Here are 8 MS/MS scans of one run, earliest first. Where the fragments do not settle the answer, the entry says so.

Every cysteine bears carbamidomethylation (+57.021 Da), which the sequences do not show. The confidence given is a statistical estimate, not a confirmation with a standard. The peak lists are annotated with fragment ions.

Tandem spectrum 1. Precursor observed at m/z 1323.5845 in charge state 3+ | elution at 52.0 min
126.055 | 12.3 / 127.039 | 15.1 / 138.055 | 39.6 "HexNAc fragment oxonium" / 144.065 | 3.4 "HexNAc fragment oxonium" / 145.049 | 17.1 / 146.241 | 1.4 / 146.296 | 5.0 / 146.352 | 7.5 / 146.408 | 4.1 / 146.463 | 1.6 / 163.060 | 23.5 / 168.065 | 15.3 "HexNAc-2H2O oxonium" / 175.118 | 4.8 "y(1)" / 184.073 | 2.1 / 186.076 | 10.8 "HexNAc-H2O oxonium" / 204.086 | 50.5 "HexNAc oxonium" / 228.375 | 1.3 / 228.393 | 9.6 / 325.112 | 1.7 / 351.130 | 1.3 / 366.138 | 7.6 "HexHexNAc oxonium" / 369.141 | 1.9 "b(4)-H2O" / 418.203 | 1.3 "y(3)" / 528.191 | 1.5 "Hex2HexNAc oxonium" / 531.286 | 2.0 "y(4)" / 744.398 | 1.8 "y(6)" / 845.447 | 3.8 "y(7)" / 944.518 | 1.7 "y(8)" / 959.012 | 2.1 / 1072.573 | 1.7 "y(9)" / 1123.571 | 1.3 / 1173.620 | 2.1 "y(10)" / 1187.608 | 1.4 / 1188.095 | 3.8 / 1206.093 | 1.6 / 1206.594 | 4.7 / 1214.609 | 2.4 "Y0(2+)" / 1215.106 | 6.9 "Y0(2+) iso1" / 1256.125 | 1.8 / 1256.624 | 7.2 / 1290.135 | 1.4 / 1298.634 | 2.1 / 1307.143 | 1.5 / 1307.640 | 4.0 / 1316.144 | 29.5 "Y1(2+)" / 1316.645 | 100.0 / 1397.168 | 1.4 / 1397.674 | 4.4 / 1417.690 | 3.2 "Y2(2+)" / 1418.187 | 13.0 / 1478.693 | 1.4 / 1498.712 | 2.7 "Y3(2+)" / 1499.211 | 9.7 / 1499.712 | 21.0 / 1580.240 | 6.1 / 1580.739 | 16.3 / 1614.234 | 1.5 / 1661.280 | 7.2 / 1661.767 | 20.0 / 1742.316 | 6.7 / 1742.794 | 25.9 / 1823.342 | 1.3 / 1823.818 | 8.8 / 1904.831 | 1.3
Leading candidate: AADEAEEGVRN[Glycan:HexNAc2Hex7]ITQVTNVLNER - 0.90
Modified residues: an N-glycan of composition HexNAc2Hex7 on N11; Cleavages seen: 8 of 21

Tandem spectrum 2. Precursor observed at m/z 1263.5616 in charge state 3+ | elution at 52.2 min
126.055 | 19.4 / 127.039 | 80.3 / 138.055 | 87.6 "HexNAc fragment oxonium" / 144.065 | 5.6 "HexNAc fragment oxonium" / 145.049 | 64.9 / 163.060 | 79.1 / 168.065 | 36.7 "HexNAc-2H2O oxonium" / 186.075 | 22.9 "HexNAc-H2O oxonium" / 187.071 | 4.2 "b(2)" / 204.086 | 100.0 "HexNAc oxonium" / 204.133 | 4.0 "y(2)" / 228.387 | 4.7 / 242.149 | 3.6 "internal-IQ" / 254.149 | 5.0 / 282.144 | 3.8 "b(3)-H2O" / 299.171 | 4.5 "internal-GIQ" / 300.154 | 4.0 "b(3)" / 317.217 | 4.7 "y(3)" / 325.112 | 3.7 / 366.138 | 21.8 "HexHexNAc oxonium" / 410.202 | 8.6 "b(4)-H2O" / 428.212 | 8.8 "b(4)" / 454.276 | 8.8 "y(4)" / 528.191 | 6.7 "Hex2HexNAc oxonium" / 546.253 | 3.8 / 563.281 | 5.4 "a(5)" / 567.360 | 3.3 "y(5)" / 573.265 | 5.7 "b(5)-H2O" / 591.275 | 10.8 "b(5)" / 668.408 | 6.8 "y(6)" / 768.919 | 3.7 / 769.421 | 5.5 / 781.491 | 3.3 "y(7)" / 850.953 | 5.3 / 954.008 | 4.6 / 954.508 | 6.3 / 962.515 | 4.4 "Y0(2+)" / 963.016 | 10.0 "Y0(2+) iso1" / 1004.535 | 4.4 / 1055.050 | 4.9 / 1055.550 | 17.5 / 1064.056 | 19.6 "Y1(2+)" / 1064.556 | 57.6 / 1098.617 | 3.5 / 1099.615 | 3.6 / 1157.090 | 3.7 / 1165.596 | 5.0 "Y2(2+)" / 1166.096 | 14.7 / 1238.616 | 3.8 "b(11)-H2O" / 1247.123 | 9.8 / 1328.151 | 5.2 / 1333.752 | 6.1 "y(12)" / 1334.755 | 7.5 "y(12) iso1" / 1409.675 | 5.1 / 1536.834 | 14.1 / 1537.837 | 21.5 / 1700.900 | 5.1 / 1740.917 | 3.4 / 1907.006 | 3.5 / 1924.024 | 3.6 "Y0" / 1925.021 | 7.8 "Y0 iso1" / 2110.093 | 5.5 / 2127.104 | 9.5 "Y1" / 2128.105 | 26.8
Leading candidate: EGIQYPNQVN[Glycan:HexNAc2Hex9]LTLHLGK - 0.90
Modified residues: an N-glycan of composition HexNAc2Hex9 on N10; Cleavages seen: 10 of 16

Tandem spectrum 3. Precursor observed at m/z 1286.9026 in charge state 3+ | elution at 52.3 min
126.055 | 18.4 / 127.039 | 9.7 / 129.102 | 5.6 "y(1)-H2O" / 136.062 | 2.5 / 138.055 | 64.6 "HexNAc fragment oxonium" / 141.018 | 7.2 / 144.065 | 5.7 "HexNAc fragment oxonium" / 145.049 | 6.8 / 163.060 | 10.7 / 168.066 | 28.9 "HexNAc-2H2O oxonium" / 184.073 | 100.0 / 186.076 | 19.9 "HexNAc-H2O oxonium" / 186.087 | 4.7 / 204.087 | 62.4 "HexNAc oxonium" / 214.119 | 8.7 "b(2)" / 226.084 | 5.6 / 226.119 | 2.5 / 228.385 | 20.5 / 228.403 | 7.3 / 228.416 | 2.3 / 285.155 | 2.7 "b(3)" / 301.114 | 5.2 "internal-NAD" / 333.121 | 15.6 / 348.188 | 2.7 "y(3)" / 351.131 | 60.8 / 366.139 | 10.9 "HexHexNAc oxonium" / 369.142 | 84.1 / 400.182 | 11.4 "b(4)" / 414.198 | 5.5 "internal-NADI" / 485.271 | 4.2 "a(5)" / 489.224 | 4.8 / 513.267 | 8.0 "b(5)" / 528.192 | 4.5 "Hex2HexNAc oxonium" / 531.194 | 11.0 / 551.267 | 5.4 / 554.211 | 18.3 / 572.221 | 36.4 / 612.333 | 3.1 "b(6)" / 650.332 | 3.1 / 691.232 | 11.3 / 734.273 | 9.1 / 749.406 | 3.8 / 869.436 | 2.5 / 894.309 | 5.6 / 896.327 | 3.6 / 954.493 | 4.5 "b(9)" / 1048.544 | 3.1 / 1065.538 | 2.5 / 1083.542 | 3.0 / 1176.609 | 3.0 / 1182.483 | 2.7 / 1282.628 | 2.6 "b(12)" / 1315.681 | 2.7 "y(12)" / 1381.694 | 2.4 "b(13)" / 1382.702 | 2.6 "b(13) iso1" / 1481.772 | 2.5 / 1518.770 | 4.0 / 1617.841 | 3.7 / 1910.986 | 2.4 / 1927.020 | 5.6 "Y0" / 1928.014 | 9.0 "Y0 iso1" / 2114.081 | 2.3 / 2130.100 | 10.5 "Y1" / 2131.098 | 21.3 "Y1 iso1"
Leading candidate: VNADIVDNLQAEVVVSN[Glycan:HexNAc4Hex6Fuc1]K with an M+1 precursor - 0.90
Modified residues: an N-glycan of composition HexNAc4Hex6Fuc1 on N17; Cleavages seen: 9 of 17

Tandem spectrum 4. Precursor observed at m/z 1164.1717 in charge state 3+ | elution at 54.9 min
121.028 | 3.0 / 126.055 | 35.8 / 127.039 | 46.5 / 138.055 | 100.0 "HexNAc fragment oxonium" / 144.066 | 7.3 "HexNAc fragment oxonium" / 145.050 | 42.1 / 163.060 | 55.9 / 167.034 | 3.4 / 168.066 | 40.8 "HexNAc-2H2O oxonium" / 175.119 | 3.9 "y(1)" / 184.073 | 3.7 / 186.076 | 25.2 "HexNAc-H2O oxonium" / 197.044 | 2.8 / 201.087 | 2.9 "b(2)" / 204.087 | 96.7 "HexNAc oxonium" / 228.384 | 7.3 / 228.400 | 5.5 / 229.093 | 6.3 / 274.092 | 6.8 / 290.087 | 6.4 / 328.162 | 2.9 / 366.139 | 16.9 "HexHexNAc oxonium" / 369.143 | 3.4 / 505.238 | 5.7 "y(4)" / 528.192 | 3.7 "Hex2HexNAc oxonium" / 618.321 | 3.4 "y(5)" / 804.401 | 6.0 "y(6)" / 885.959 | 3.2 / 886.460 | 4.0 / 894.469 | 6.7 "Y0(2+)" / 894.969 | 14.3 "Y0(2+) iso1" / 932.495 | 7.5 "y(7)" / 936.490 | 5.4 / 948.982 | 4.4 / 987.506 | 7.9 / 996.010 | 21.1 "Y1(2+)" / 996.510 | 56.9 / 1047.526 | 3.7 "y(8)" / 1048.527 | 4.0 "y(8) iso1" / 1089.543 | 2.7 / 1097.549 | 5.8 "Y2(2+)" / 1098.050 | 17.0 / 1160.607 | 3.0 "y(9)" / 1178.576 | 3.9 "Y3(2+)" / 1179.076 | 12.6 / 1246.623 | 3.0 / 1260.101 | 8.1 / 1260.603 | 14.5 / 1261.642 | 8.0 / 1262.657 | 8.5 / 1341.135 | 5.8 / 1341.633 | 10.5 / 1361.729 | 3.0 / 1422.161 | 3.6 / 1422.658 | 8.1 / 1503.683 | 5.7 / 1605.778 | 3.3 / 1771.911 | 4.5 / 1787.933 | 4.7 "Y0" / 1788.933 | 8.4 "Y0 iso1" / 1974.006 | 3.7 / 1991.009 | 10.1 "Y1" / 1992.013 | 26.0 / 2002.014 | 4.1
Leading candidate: EALNVTLDKWINSER carrying about 1703 Da of N-glycan of unsettled composition - 0.90

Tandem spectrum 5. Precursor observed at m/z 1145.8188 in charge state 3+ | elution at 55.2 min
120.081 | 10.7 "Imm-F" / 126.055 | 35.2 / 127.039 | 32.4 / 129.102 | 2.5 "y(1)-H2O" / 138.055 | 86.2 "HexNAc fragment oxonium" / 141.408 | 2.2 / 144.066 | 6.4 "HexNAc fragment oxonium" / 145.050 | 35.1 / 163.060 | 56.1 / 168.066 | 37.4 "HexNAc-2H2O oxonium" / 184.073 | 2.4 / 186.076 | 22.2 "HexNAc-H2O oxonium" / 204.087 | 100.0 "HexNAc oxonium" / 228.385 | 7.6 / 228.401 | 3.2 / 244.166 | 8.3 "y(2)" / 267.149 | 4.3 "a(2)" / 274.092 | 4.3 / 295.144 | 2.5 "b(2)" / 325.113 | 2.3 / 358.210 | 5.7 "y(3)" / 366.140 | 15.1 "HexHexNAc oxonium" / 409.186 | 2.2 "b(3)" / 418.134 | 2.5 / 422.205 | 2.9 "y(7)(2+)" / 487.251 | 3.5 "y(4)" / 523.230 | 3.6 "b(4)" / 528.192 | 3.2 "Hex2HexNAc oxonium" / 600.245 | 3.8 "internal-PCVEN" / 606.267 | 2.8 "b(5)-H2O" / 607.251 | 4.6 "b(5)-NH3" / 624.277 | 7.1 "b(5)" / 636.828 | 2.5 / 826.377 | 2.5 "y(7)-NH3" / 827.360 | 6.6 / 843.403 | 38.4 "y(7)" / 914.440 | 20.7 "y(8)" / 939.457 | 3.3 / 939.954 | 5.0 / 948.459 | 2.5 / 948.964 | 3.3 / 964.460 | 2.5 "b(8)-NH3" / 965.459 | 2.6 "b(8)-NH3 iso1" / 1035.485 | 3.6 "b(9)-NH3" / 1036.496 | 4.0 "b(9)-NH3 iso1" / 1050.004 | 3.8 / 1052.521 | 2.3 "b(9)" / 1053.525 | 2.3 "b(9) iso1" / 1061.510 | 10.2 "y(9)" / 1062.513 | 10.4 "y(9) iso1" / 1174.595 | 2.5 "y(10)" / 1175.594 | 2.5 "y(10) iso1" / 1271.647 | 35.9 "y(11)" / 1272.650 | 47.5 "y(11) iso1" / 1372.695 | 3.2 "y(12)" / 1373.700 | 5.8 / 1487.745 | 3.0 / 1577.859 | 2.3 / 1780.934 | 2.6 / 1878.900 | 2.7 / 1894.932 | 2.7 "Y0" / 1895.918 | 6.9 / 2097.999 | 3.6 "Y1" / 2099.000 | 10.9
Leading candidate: FFNNTPLFAPCVENPK plus an N-glycan near 1541 Da; its composition is open - 0.90

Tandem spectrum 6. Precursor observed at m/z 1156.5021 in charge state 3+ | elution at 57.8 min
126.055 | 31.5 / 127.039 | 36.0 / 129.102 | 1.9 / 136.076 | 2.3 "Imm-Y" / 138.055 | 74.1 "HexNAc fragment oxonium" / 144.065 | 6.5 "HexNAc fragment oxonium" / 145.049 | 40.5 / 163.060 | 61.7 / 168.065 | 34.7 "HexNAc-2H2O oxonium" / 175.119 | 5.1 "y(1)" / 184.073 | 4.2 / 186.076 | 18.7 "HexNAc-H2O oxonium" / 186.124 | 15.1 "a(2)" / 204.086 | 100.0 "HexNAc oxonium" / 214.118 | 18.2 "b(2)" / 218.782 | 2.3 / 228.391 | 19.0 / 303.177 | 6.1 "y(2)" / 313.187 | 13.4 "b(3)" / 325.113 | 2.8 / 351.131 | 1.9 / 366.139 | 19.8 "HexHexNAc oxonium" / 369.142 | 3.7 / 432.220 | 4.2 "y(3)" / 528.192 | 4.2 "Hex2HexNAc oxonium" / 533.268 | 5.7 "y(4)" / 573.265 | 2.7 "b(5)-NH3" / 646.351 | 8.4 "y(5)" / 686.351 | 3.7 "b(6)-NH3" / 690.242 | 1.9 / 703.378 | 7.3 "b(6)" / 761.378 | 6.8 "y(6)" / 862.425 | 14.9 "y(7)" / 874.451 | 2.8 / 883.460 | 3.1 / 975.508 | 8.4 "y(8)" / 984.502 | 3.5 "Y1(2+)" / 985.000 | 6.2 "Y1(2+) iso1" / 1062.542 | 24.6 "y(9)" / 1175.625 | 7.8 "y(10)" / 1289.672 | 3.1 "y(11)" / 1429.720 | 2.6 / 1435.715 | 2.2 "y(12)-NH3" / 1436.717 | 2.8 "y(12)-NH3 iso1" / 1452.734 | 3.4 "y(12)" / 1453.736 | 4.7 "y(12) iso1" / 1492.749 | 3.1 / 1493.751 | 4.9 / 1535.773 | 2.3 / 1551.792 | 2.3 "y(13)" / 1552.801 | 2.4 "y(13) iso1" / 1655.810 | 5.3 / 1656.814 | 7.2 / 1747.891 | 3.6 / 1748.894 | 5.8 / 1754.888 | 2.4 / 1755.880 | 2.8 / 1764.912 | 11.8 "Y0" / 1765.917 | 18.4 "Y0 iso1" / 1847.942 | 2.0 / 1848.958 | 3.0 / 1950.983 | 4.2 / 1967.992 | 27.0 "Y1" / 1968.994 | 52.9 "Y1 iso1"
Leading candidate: NVVYN[Glycan:HexNAc2Hex8]LSLTDLTEQR - 0.90
Modified residues: an N-glycan of composition HexNAc2Hex8 on N5; Cleavages seen: 13 of 14

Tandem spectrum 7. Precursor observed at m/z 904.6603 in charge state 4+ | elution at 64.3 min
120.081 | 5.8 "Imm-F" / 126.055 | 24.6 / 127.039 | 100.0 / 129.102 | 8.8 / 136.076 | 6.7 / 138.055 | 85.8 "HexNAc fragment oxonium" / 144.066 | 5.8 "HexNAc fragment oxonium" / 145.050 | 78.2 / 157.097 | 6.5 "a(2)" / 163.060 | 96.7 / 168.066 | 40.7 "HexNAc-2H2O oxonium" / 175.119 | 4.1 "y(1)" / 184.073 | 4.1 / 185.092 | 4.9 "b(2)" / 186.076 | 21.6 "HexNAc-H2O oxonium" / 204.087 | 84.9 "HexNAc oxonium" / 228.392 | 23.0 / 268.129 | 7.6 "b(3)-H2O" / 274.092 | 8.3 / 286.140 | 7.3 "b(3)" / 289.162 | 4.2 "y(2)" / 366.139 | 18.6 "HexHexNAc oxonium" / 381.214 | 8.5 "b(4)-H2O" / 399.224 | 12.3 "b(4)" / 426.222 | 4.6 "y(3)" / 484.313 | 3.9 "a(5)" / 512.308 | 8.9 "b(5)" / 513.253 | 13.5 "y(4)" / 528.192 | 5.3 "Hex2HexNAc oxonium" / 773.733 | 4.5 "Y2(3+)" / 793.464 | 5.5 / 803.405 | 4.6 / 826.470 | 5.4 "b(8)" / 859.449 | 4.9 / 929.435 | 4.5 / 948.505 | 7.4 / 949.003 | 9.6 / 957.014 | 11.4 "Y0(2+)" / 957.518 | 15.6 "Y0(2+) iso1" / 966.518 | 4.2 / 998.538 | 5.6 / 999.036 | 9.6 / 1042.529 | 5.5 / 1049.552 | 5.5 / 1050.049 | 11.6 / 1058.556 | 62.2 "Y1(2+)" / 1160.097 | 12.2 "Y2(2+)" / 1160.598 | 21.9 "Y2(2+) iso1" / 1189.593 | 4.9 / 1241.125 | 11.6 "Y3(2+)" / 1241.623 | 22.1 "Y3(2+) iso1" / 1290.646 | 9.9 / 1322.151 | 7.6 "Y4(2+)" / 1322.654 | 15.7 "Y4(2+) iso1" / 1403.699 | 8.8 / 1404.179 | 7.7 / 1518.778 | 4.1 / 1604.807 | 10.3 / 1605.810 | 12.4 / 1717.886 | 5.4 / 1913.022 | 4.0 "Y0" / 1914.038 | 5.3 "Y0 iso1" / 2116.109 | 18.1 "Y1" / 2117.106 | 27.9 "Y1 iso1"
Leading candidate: SPTLLSNLTFLNVSHNR carrying about 1703 Da of N-glycan of unsettled composition - 0.90

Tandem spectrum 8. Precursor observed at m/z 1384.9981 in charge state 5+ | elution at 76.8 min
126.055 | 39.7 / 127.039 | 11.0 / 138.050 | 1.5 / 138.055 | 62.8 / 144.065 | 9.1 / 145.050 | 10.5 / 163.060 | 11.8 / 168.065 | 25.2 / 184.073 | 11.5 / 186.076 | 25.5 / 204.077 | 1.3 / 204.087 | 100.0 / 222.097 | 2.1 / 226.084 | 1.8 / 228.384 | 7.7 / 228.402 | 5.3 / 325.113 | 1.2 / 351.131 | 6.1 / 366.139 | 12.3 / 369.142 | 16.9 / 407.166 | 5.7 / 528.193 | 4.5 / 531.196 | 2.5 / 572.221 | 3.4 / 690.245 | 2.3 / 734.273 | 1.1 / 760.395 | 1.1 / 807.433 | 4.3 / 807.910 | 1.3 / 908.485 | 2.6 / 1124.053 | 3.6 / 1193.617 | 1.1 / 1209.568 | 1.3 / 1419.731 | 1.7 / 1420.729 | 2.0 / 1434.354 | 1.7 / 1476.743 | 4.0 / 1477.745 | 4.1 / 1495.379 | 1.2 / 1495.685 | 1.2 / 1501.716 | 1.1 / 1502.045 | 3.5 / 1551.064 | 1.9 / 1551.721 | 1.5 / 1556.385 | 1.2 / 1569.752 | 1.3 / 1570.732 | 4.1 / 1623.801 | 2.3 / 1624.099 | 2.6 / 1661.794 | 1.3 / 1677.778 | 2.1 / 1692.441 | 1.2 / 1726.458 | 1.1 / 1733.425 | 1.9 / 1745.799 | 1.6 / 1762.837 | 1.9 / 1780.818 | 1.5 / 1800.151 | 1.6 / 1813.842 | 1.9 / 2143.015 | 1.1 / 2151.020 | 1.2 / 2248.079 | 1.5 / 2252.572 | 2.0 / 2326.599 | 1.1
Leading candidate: no peptide assigned

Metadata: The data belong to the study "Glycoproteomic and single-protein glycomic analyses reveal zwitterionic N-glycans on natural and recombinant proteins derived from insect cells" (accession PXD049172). Species in the dataset: Spodoptera frugiperda and Trichoplusia ni. Qualitative glycoproteomic survey of the native N-glycoproteome of insect cell lines used for recombinant protein production, looking for non-human glycan features such as phosphorylcholine and glucuronic acid. Whole-cell tryptic digests were enriched for glycopeptides by ion-pairing HILIC, and individual fractions were analysed by LC-MS/MS. These runs are fractions of a single pooled Sf9 sample. Sample details: strain: Sf9; material: whole cell lysate; medium: IPL-41 medium without additives; time: 4 days; extract: tryptic glycopeptides, IP-HILIC enriched; fraction: IP-HILIC fraction 35. The protease here was trypsin. The spectra were recorded on Orbitrap Exploris 480.